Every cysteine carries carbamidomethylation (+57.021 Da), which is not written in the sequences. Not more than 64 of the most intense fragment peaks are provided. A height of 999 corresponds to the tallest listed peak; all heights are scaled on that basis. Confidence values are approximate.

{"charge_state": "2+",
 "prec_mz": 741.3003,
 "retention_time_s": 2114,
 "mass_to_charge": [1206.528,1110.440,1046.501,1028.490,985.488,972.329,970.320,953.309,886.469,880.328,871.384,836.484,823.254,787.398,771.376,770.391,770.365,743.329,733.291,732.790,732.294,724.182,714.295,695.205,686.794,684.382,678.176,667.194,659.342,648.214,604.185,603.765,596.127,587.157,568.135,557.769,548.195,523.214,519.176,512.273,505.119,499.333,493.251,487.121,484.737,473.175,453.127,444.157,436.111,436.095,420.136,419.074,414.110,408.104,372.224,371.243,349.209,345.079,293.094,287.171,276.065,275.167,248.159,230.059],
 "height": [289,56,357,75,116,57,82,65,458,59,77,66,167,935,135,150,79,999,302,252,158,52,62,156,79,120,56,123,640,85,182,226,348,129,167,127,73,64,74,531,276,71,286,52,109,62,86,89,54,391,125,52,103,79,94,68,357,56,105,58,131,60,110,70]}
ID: CDCCVQFYTTK [99%]
PTMs: only the fixed ones; Calculated mass: 1480.5785 Da; Error: +5.1 ppm; Backbone bonds with an ion: 8 of 10; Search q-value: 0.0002; Neutral mass: 1480.586 Da; Order not shown by the fragments: C1-D2, T10-K11
Identified fragments: y2 at 248.159; b2 at 276.065; y3 at 349.209; a3 at 408.104; int. CCV at 420.136; b3 at 436.095; y4 at 512.273; int. CCVQ at 548.195; a4 at 568.135; b4 at 596.127; y9++ at 603.765; y5 at 659.342; prec-H2O++ at 732.294; prec-NH3++ at 732.790; prec-NH3++ iso1 at 733.291; y6-NH3 at 770.365; y6 at 787.398; b6 at 823.254; y7 at 886.469; b7 at 970.320; y8-H2O at 1028.490; y8 at 1046.501; y9 at 1206.528

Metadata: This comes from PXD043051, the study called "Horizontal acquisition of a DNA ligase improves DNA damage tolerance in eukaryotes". The sample analysed here came from Adineta vaga. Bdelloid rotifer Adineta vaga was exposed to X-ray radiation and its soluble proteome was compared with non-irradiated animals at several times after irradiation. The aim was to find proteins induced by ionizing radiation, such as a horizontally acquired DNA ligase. Experimental condition: material: whole animal soluble protein extract. The proteins underwent trypsin digestion. Run on timsTOF Pro.